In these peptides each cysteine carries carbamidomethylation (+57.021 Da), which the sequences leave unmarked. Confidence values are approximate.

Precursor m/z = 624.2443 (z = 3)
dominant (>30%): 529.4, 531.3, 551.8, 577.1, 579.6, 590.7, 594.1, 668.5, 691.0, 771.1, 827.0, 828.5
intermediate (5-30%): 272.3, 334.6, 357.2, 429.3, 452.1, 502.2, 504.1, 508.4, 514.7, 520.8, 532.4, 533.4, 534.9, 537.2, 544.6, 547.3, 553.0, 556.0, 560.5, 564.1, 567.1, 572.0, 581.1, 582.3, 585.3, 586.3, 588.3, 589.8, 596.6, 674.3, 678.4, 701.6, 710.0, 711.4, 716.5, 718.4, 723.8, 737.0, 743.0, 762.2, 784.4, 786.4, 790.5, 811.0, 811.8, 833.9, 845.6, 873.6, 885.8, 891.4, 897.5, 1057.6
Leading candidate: TNDCHWCNDHCVPR (confidence 99%)
PTMs: only the fixed ones | Molecular formula: C74H107N27O25S3 | Precursor error: +0.9 ppm | Cleavages seen: 9 of 13 | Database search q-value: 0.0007 | Observed mass: 1869.711 Da
Ions assigned: y2 = 272.3, y8(2+) = 529.4, y4 = 531.3, y4+i = 532.4, y13(3+) = 590.7, y5 = 668.5, y10(2+) = 691.0, y11(2+) = 771.1, y12(2+) = 828.5, y13(2+) = 885.8, y7 = 897.5, y8 = 1057.6

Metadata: The biological source of the sample is Homo sapiens. Proteolytic enzyme: trypsin. Fragmentation by CID; spectra measured on LTQ Orbitrap Elite. Expect fragment mass errors of up to 0.5 m/z.